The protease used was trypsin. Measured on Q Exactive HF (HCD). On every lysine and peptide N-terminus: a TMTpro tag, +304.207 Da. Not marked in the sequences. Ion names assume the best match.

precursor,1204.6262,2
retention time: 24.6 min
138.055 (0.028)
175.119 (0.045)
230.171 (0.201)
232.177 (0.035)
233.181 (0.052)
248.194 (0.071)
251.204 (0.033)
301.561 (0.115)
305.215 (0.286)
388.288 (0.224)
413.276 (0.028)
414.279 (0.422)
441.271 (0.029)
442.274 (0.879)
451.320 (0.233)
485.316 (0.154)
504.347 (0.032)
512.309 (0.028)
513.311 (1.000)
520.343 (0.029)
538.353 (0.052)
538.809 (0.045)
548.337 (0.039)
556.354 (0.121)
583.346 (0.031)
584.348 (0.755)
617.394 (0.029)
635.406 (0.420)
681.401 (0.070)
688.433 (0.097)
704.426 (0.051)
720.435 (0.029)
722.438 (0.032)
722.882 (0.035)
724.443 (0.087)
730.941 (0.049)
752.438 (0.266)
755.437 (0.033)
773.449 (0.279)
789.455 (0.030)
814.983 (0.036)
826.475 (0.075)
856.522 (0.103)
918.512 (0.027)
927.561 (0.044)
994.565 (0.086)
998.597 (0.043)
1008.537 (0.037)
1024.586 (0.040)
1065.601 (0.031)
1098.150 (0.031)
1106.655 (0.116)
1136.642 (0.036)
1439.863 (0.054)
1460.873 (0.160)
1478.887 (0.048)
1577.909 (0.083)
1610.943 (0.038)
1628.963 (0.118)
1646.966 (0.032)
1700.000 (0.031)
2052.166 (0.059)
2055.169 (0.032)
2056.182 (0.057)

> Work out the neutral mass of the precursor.
Multiplying (m/z − 1.00728) by 2 gives a neutral mass of 2407.238 Da.

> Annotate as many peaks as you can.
{"305.22": "intact tag", "414.28": "a1+", "442.27": "b1+", "451.32": "y1+", "485.32": "a2+", "504.35": "internal AK", "513.31": "b2+", "520.34": "y2-H2O+", "538.35": "y2+", "556.35": "a3+", "584.35": "b3+", "617.39": "y3-H2O+", "635.41": "y3+", "681.40": "b4+", "688.43": "internal PSAK", "704.43": "y4-H3PO4+", "720.44": "b9++", "724.44": "a5+", "752.44": "b5+", "856.52": "internal PAPSAK", "918.51": "b7-H2O+", "1439.86": "b9+"}

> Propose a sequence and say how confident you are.
1) HAAPAPSAKS(ph)S(ph)PSK (0.90)

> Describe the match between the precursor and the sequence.
Taking 1204.6315 as the calculated m/z, the error equals -4.4 ppm.

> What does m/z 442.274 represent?
At m/z 442.274 the ion is b1+, which denotes the first residue (H), charge 1+.

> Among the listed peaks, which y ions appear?
y1, y2 and y3.

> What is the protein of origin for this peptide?
Dihydropyrimidinase-related protein 1 (Crmp1, P97427), residues 512 to 525.